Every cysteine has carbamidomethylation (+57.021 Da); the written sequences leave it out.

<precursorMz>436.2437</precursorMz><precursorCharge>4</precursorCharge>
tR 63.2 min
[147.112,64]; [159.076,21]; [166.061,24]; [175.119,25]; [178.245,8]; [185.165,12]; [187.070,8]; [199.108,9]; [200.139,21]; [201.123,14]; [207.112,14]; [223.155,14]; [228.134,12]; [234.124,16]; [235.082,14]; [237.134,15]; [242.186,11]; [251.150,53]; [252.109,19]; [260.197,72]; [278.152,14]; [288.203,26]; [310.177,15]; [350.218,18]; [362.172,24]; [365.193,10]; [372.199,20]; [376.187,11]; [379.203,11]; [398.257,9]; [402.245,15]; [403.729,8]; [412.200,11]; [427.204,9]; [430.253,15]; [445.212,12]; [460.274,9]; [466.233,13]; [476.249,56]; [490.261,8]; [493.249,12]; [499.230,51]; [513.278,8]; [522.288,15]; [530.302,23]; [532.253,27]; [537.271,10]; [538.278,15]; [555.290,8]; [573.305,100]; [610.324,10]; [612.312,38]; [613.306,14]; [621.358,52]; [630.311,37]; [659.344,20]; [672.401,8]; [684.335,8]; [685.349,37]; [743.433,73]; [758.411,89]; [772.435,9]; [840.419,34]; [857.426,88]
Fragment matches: 147.112 [y1], 278.152 [y2], 379.203 [y3], 476.249 [y4], 573.305 [y5], 772.435 [y7], 252.109 [b2], 365.193 [b3], 493.249 [b4], 630.311 [b5], 372.199 [b6^2], 857.426 [b7], 362.172 [y3-NH3], 555.290 [y5-H2O], 235.082 [b2-NH3]
Candidate: NHLQHLNIAKPPTMK
Estimated confidence: confident, 99%
Also possible: none
Mass error: -0.0 ppm; Intensity explained: 31%; Bonds covered: 12 of 14

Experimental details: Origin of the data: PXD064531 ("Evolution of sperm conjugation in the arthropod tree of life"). Sample conditions: organism: Cuerna striata; material: spermatostyles (pooled from several males); extract: SDS-PAGE gel slice, in-gel tryptic digest; fraction: gel slice 2. Protease for the digest: trypsin. Source instrument: Orbitrap Fusion Lumos.